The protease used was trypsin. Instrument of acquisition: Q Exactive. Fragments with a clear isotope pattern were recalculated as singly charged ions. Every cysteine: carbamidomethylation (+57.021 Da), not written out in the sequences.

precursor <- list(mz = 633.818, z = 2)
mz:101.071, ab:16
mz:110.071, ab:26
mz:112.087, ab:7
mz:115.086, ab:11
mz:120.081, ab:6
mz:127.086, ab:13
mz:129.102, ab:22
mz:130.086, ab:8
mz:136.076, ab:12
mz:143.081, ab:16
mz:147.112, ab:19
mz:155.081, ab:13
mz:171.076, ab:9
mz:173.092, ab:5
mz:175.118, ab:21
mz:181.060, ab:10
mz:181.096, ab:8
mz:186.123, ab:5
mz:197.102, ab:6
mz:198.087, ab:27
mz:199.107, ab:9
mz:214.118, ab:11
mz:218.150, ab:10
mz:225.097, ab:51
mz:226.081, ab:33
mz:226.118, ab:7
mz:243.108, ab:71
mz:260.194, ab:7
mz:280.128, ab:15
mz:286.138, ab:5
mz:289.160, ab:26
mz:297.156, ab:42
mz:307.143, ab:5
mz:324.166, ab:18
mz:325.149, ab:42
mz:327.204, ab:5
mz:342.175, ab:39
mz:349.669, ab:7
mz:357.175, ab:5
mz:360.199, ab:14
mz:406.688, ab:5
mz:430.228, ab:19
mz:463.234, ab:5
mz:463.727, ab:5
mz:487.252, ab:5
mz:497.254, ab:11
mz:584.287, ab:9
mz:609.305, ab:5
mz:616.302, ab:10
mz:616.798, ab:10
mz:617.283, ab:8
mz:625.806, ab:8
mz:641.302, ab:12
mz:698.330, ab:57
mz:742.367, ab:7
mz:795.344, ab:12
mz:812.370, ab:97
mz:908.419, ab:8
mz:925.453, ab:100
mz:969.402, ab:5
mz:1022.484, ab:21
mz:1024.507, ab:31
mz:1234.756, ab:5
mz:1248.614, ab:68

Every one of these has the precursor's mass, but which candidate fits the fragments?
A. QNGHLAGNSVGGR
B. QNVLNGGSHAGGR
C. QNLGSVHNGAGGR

B, that is, QNVLNGGSHAGGR.

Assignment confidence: 0.99
Peaks accounted for:
* 175.118 = y1
* 289.160 = y3
* 360.199 = y4
* 497.254 = y5
* 584.287 = y6
* 641.302 = y7
* 698.330 = y8
* 349.669 = y8++
* 812.370 = y9
* 406.688 = y9++
* 925.453 = y10
* 463.234 = y10++
* 243.108 = b2
* 342.175 = b3
* 795.344 = y9-NH3
* 908.419 = y10-NH3
* 225.097 = b2-H2O
* 226.081 = b2-NH3
* 324.166 = b3-H2O
* 325.149 = b3-NH3
* 101.071 = a1
* 186.123 = int(NV-CO)
* 214.118 = int(NV)
* 110.071 = imm H
* 112.087 = imm R-NH3